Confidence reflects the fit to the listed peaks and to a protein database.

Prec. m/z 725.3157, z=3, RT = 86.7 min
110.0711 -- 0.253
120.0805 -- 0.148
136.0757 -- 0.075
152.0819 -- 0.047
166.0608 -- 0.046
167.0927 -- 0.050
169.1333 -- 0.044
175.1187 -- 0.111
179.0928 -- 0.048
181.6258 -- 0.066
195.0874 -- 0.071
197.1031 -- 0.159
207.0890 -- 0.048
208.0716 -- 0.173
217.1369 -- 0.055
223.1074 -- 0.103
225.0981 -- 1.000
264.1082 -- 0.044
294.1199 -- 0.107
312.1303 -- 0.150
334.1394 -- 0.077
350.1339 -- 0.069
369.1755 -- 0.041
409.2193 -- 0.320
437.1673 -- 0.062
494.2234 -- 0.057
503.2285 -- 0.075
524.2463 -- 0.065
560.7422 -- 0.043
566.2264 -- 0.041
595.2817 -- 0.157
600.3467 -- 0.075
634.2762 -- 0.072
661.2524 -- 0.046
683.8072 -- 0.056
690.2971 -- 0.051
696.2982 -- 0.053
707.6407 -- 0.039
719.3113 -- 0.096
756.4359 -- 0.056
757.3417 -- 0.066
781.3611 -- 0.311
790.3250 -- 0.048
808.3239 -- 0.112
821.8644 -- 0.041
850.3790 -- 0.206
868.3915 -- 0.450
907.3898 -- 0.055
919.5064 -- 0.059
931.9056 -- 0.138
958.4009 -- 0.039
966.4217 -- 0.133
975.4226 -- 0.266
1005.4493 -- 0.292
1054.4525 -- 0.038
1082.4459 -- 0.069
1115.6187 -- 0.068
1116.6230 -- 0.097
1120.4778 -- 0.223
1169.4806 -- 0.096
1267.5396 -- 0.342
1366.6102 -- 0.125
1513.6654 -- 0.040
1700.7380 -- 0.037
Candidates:
1. SHSYGEFVFDHSWADAYR: confident
Theoretical neutral mass: 2172.9290 Da
Explained intensity: 81%
Cleavages seen: 15 of 17
Neutral mass: 2172.925 Da
Annotated peaks:
110.0711 imm. H
120.0805 imm. F
136.0757 imm. Y
175.1187 y1
197.1031 a2
207.0890 b2-H2O
225.0981 b2
294.1199 b3-H2O
312.1303 b3
334.1394 int GEF
350.1339 int YGE
409.2193 y3
437.1673 int SYGE
494.2234 y8-H2O 2+
503.2285 y8 2+
524.2463 y4
560.7422 y9 2+
595.2817 y5
634.2762 y10 2+
661.2524 b6
683.8072 y11 2+
719.3113 prec-H2O 3+
757.3417 y12 2+
781.3611 y6
790.3250 b13 2+
808.3239 b7
821.8644 y13 2+
850.3790 y14 2+
868.3915 y7
907.3898 b8
931.9056 y15 2+
966.4217 y16-H2O 2+
975.4226 y16 2+
1005.4493 y8
1054.4525 b9
1120.4778 y9
1169.4806 b10
1267.5396 y10
1366.6102 y11
1513.6654 y12

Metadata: Biological source: Arabidopsis thaliana. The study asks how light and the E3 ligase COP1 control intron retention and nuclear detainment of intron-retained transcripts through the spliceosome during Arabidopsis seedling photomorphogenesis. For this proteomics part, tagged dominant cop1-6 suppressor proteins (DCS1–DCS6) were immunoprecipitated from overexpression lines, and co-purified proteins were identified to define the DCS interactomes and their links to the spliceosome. Sample details: genotype: DCS3 overexpression (HA tag); treatment: immunoprecipitation bait DCS3 (HA tag). Digestion was done with trypsin. Run on Orbitrap Fusion, fragmented with HCD.